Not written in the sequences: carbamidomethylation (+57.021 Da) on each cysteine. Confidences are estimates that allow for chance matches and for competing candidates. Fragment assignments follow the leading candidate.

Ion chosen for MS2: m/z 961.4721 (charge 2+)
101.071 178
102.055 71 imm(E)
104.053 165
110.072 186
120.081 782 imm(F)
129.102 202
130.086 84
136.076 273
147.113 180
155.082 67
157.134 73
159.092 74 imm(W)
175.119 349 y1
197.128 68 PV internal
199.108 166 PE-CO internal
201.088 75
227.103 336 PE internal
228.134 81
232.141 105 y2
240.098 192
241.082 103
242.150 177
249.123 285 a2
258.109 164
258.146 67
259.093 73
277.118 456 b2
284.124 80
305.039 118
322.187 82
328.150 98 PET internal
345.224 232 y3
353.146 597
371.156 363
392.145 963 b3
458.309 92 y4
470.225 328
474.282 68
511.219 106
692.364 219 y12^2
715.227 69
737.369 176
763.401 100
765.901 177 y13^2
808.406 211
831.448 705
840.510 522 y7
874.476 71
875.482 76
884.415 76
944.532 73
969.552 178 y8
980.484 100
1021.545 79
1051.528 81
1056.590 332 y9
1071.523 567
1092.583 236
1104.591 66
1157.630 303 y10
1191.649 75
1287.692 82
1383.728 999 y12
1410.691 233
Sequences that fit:
1. FEDFPETSEPVWILGR, near certain
Mods: none
Theoretical neutral mass: 1920.9258 Da
Precursor mass error: +2.0 ppm
Share of listed intensity explained: 49%
Bonds covered: 11 of 15
Protein's organism: Homo sapiens
Observed mass: 1920.930 Da

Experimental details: The sample material stems from Homo sapiens. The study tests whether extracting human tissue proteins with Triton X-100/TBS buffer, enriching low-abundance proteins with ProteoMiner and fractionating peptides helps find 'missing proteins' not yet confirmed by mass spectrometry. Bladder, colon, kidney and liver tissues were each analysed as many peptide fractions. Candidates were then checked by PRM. Conditions of this sample: material: kidney tissue; method: LC-MS/MS, Q Exactive HF. Tandem mass spectra were obtained by HCD.